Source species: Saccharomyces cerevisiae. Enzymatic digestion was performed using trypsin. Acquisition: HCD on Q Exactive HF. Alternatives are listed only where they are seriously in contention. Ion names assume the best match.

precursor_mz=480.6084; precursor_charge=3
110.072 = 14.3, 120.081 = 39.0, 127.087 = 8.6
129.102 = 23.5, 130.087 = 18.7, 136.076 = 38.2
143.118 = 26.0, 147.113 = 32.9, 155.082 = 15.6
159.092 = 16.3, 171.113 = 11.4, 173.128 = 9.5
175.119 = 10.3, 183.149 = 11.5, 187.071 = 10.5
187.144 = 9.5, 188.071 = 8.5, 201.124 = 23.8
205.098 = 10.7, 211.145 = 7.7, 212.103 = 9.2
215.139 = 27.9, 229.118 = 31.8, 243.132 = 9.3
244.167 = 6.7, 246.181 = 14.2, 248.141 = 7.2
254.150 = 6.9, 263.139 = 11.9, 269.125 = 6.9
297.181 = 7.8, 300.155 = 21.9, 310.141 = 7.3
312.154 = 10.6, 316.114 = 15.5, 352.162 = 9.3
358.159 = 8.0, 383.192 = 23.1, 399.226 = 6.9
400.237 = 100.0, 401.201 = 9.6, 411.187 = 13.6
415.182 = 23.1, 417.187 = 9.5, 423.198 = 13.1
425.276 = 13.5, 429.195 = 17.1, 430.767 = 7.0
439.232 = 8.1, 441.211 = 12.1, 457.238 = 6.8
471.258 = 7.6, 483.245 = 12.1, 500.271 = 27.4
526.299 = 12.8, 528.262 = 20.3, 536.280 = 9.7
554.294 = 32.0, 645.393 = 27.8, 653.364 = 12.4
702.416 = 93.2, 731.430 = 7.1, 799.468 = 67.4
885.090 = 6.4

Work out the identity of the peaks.
y1 +K = 147.113 | y2 +V = 246.181 | y7 = 645.393 | y8 +G = 702.416 | y9 +P = 799.468 | y9++ = 400.237 | b2 +VE = 229.118 | b3 +E = 358.159 | b4 +G = 415.182 | b5 +I = 528.262 | y1-H2O = 129.102 | y1-NH3 = 130.087 | a2 = 201.124 | a5 = 500.271 | internal PGG = 212.103 | internal PGGG = 269.125 | internal EGI = 300.155 | internal EEG = 316.114 | internal EEGI = 429.195 | internal PGGGTA = 441.211

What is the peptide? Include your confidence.
VEEGILPGGGTALVK (confidence 0.99)

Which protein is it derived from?
Heat shock protein 60, mitochondrial (HSP60, P19882), residues 429 to 443.

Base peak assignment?
m/z 400.237 corresponds to y9++, i.e. the last 9 residues (PGGGTALVK), charge 2+.